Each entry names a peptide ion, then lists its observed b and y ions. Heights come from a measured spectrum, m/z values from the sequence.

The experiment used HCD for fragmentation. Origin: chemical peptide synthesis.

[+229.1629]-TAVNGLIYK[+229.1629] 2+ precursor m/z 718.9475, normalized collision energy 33
331.218 / 70 b1
376.276 / 83 y1
402.255 / 94 b2
501.323 / 78 b3
539.339 / 100 y2
615.366 / 38 b4
652.423 / 52 y3
672.388 / 30 b5
765.507 / 13 y4
785.472 / 55 b6
822.529 / 30 y5
898.556 / 40 b7
936.572 / 46 y6
1035.640 / 19 y7
1061.619 / 14 b8
1106.677 / 24 y8

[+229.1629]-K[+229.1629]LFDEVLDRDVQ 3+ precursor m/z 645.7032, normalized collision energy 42
147.076 / 31 y1
246.145 / 7 y2
294.218 / 38 b1^2
350.760 / 25 b2^2
424.294 / 15 b3^2
481.807 / 100 b4^2
517.273 / 46 y4
546.329 / 69 b5^2
587.428 / 9 b1
595.863 / 30 b6^2
632.300 / 6 y5
652.405 / 8 b7^2
700.512 / 2 b2
709.918 / 16 b8^2
745.384 / 12 y6
844.452 / 10 y7
962.608 / 4 b4
973.495 / 16 y8
1088.522 / 7 y9
1091.650 / 4 b5
1190.719 / 1 b6
1235.590 / 5 y10
1348.674 / 5 y11

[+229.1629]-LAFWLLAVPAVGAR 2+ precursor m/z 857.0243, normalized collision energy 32
175.119 / 25 y1
343.254 / 88 b1
414.291 / 100 b2
561.360 / 100 b3
570.336 / 62 y6
669.404 / 38 y7
740.441 / 62 y8
747.439 / 62 b4
853.525 / 75 y9
860.523 / 75 b5
966.609 / 75 y10
973.607 / 50 b6
1044.644 / 50 b7
1143.713 / 50 b8
1152.689 / 75 y11
1299.757 / 50 y12
1370.794 / 62 y13

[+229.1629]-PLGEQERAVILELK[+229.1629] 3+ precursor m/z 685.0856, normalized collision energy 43
327.223 / 4 b1
376.276 / 100 y1
440.307 / 31 b2
489.360 / 61 y2
497.328 / 17 b3
520.290 / 20 b7^2
555.809 / 7 b8^2
585.892 / 13 y8^2
605.343 / 14 b9^2
618.402 / 35 y3
626.371 / 29 b4
661.885 / 12 b10^2
714.443 / 13 y10^2
718.427 / 6 b11^2
731.486 / 34 y4
754.430 / 19 b5
782.948 / 18 b12^2
807.475 / 7 y12^2
839.490 / 4 b13^2
844.570 / 16 y5
864.017 / 4 y13^2
883.472 / 11 b6
943.639 / 7 y6
1014.676 / 10 y7

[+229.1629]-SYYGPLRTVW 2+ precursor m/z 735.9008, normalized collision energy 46
205.097 / 11 y1
304.166 / 2 y2
317.202 / 52 b1
480.266 / 60 b2
533.798 / 4 b7^2
561.314 / 4 y4
643.329 / 38 b3
700.350 / 100 b4
771.451 / 3 y6
797.403 / 4 b5
828.473 / 6 y7
910.487 / 9 b6
991.536 / 3 y8
1154.599 / 2 y9

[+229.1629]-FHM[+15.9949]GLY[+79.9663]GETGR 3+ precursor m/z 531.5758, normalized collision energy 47
175.119 / 30 y1
232.140 / 17 y2
257.652 / 49 b2^2
331.170 / 21 b3^2
333.188 / 33 y3
359.681 / 15 b4^2
377.239 / 100 b1
438.187 / 2 y7^2
462.231 / 6 y4
514.298 / 74 b2
519.252 / 40 y5
661.333 / 1 b3
718.354 / 1 b4
762.282 / 23 y6
875.366 / 4 y7
932.387 / 9 y8

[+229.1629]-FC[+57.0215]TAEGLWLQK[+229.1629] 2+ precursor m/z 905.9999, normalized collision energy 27
376.276 / 100 y1
377.239 / 60 b1
487.305 / 7 y6^2
504.334 / 74 y2
537.269 / 31 b2
617.418 / 58 y3
638.317 / 28 b3
709.354 / 28 b4
803.498 / 49 y4
838.397 / 57 b5
895.418 / 24 b6
916.582 / 9 y5
973.603 / 43 y6
1008.502 / 40 b7
1102.646 / 13 y7
1173.683 / 12 y8
1194.582 / 19 b8
1274.731 / 9 y9
1307.666 / 13 b9
1434.761 / 15 y10
1435.724 / 21 b10

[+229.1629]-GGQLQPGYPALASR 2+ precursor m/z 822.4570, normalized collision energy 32
175.119 / 16 y1
262.151 / 4 y2
287.192 / 8 b1
333.188 / 5 y3
344.213 / 7 b2
446.272 / 4 y4
472.272 / 31 b3
517.309 / 2 y5
585.356 / 35 b4
614.362 / 22 y6
713.414 / 100 b5
777.425 / 3 y7
810.467 / 1 b6
834.447 / 6 y8
867.489 / 13 b7
931.500 / 94 y9
1030.552 / 32 b8
1059.558 / 22 y10
1172.642 / 15 y11
1198.642 / 6 b10
1300.701 / 3 y12
1311.726 / 4 b11
1357.722 / 5 y13
1382.763 / 2 b12
1469.795 / 6 b13

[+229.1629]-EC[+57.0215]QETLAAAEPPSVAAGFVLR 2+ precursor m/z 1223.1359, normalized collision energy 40
175.119 / 24 y1
288.203 / 6 y2
359.213 / 32 b1
387.271 / 4 y3
519.243 / 23 b2
591.361 / 4 y5
647.302 / 24 b3
662.398 / 6 y6
733.436 / 6 y7
776.345 / 45 b4
832.504 / 4 y8
877.392 / 43 b5
919.536 / 3 y9
990.476 / 31 b6
1016.589 / 10 y10
1061.513 / 39 b7
1113.641 / 100 y11
1132.551 / 24 b8
1203.588 / 15 b9
1242.684 / 7 y12
1313.721 / 9 y13
1332.630 / 11 b10
1384.758 / 13 y14
1455.795 / 10 y15
1669.927 / 3 y17

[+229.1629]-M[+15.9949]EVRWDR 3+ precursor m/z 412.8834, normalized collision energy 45
175.119 / 100 y1
290.146 / 19 y2
316.667 / 4 y4^2
366.201 / 23 y5^2
377.206 / 5 b1
430.722 / 6 y6^2
476.225 / 40 y3
506.248 / 2 b2

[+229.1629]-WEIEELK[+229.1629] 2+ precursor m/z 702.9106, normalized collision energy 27
376.276 / 68 y1
416.250 / 63 b1
489.360 / 68 y2
545.292 / 100 b2
618.402 / 50 y3
658.376 / 51 b3
747.445 / 57 y4
787.419 / 48 b4
860.529 / 56 y5
916.461 / 44 b5
989.572 / 48 y6
1029.545 / 24 b6

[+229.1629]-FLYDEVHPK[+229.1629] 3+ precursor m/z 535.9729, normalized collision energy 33
237.168 / 5 y2^2
305.697 / 17 y3^2
355.232 / 3 y4^2
376.276 / 8 y1
377.239 / 2 b1
419.753 / 2 y5^2
473.328 / 100 y2
490.323 / 5 b2
567.295 / 8 b7^2
610.387 / 5 y3
653.386 / 4 b3
768.413 / 14 b4
897.456 / 30 b5
996.524 / 25 b6

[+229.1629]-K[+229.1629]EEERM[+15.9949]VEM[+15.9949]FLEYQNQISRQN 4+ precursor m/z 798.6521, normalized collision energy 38
133.061 / 10 y1
261.119 / 9 y2
358.739 / 7 b2^2
417.220 / 15 y3
423.260 / 8 b3^2
487.782 / 6 b4^2
502.606 / 20 b8^3
504.252 / 81 y4
551.618 / 39 b9^3
565.832 / 5 b5^2
587.428 / 7 b1
600.641 / 41 b10^3
617.337 / 100 y5
638.335 / 28 b11^3
639.350 / 19 b6^2
681.349 / 40 b12^3
688.884 / 6 b7^2
745.395 / 47 y6
753.405 / 23 b8^2
778.390 / 6 b14^3
826.923 / 20 b9^2
845.513 / 8 b3
859.438 / 100 y7
900.457 / 25 b10^2
956.999 / 12 b11^2
987.497 / 40 y8
1021.521 / 25 b12^2
1103.052 / 7 b13^2
1150.560 / 28 y9
1279.603 / 13 y10